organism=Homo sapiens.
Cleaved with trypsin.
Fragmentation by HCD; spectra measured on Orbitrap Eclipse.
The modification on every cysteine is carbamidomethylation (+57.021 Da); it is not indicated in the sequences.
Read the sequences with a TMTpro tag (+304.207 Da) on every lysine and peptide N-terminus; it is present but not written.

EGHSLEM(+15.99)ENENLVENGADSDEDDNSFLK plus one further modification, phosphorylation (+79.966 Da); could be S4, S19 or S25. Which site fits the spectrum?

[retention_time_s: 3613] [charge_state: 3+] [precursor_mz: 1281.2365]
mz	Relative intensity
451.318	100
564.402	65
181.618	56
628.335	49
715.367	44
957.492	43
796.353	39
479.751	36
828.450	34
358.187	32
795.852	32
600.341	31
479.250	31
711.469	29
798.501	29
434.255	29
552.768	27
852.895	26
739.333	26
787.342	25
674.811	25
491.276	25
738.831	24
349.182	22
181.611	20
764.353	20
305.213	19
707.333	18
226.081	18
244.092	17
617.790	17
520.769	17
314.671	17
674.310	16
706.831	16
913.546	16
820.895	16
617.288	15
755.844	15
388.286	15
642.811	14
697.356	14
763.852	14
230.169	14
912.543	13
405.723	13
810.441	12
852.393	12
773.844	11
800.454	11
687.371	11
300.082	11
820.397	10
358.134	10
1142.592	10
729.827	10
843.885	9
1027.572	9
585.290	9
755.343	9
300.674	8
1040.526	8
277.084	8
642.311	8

Result: site S19, EGHSLEM(+15.99)ENENLVENGADS(+79.97)DEDDNSFLK. Modification at S19 explains y4 at 798.501, y5 at 912.543 and y7 at 1142.592; modification at S25 does not. Putting the modification on S19 matches b4 at 715.367, b5 at 828.450 and b6 at 957.492; putting it on S4 does not.

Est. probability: 0.99
Annotation:
EN-H2O internal 226.081
EN internal 244.092
EM(+15.99) internal 277.084
cleaved tag 305.213
b3²⁺ 314.671
b4-H2O²⁺ 349.182
NEN internal 358.134
b4²⁺ 358.187
b5-H2O²⁺ 405.723
b1 434.255
y1 451.318
b6²⁺ 479.250
b6²⁺ isotope 479.751
b2 491.276
b7²⁺ 552.768
y2 564.402
a3 600.341
b8²⁺ 617.288
b8²⁺ isotope 617.790
b3 628.335
b9²⁺ 674.310
b9²⁺ isotope 674.811
a4 687.371
b4-H2O 697.356
y3 711.469
b4 715.367
b10-H2O²⁺ 729.827
b10²⁺ 738.831
b10²⁺ isotope 739.333
b11-NH3²⁺ 787.342
b11²⁺ 795.852
b11²⁺ isotope 796.353
y4 798.501
a5 800.454
b5-H2O 810.441
b5 828.450
b12-NH3²⁺ 843.885
b12²⁺ 852.393
y5 912.543
b6 957.492
y6 1027.572
b7-CH4SO 1040.526
y7 1142.592